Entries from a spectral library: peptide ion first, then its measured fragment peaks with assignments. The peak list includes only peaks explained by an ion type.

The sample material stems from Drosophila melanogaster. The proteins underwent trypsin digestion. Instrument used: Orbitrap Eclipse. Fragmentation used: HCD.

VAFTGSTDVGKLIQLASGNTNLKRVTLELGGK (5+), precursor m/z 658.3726
159.076 -> I=6 (int. TG)
171.113 -> I=29 (b2)
186.124 -> I=7 (y2-H2O)
191.118 -> I=11 (int. AF-CO)
219.113 -> I=7 (int. AF)
221.129 -> I=24 (int. FT-CO)
231.113 -> I=5 (int. FT-H2O)
242.150 -> I=6 (int. IQ)
249.123 -> I=18 (int. FT)
261.156 -> I=8 (y3)
318.182 -> I=7 (b3)
374.240 -> I=11 (y4)
419.229 -> I=5 (b4)
503.283 -> I=4 (y5)
533.978 -> I=4 (y15+++)
562.988 -> I=10 (y16+++)
586.667 -> I=9 (y17+++)
624.360 -> I=4 (y18+++)
664.406 -> I=5 (y12++)
714.929 -> I=7 (y13++)
771.949 -> I=8 (y14++)
800.462 -> I=30 (y15++)
804.142 -> I=15 (y23+++)
835.469 -> I=12 (y16-NH3++)
837.165 -> I=11 (y24+++)
843.978 -> I=100 (y16++)
870.492 -> I=10 (y17-H2O++)
875.507 -> I=14 (y25+++)
879.496 -> I=85 (y17++)
909.189 -> I=15 (y26+++)
927.033 -> I=5 (y18-H2O++)
936.038 -> I=43 (y18++)
938.200 -> I=12 (y27+++)
957.208 -> I=33 (y28+++)
990.889 -> I=15 (y29+++)
1000.068 -> I=29 (y19++)
1056.609 -> I=14 (y20++)
1113.150 -> I=10 (y21++)
1205.709 -> I=7 (y23++)
Match confidence: 0.99

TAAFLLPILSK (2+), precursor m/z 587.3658
120.081 -> I=43 (imm. F)
129.102 -> I=55 (y1-H2O)
130.086 -> I=10 (y1-NH3)
145.097 -> I=65 (a2)
147.113 -> I=16 (y1)
173.092 -> I=83 (b2)
183.149 -> I=10 (int. LP-CO)
191.118 -> I=21 (int. AF-CO)
199.181 -> I=19 (int. LL-CO)
201.123 -> I=11 (int. LS)
211.144 -> I=16 (int. LP)
219.113 -> I=14 (int. AF)
227.175 -> I=15 (int. LL)
233.165 -> I=9 (int. FL-CO)
234.145 -> I=11 (y2)
244.129 -> I=56 (b3)
261.160 -> I=9 (int. FL)
290.151 -> I=6 (int. AAF)
324.228 -> I=21 (int. LLP)
332.197 -> I=15 (int. AFL)
347.229 -> I=18 (y3)
363.203 -> I=10 (a4)
391.198 -> I=9 (b4)
437.312 -> I=7 (int. LLPI)
504.281 -> I=6 (b5)
557.366 -> I=100 (y5)
670.450 -> I=60 (y6)
783.533 -> I=63 (y7)
930.601 -> I=41 (y8)
1001.638 -> I=44 (y9)
Match confidence: 0.99

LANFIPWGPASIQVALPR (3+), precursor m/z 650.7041
159.091 -> I=30 (imm. W)
175.118 -> I=12 (y1)
185.129 -> I=19 (b2)
255.145 -> I=20 (y2-NH3)
272.172 -> I=43 (y2)
299.172 -> I=44 (b3)
333.155 -> I=19 (int. ANF)
341.160 -> I=36 (int. PWG)
375.202 -> I=34 (int. NFI)
385.255 -> I=26 (y3)
412.253 -> I=13 (int. IQVA)
418.244 -> I=48 (a4)
446.239 -> I=50 (b4)
456.292 -> I=92 (y4)
509.251 -> I=12 (int. PWGPA)
526.316 -> I=19 (y10++)
555.361 -> I=62 (y5)
596.281 -> I=16 (int. PWGPAS)
683.419 -> I=100 (y6)
696.392 -> I=31 (y13++)
796.502 -> I=25 (y7)
883.533 -> I=45 (y8)
954.569 -> I=17 (y9)
1051.622 -> I=48 (y10)
1108.645 -> I=100 (y11)
1294.734 -> I=15 (y12)
Match confidence: 0.99

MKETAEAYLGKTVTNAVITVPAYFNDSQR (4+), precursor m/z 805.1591
169.097 -> I=5 (int. PA)
173.129 -> I=9 (int. TV-CO)
183.113 -> I=3 (int. TV-H2O)
197.129 -> I=5 (int. VP)
201.124 -> I=3 (int. TV)
215.139 -> I=3 (int. IT)
216.098 -> I=2 (int. TN)
260.143 -> I=2 (b2)
310.140 -> I=2 (y5++)
332.161 -> I=2 (int. PAY)
390.210 -> I=7 (y3)
549.255 -> I=14 (y9++)
561.271 -> I=2 (b5)
619.280 -> I=4 (y5)
690.314 -> I=3 (b6)
761.351 -> I=5 (b7)
766.348 -> I=9 (y6)
819.414 -> I=9 (b15++)
845.926 -> I=3 (b16-H2O++)
846.426 -> I=5 (b16-NH3++)
854.933 -> I=22 (b16++)
895.464 -> I=3 (b17-H2O++)
895.957 -> I=4 (b17-NH3++)
904.467 -> I=14 (b17++)
911.398 -> I=3 (y7-H2O)
924.413 -> I=7 (b8)
929.412 -> I=12 (y7)
961.003 -> I=2 (b18++)
1000.448 -> I=7 (y8)
1002.525 -> I=9 (b19-H2O++)
1037.496 -> I=6 (b9)
1080.476 -> I=4 (y9-NH3)
1097.501 -> I=100 (y9)
1196.567 -> I=3 (y10)
1217.647 -> I=3 (b23-H2O++)
1297.618 -> I=5 (y11)
Match confidence: 0.99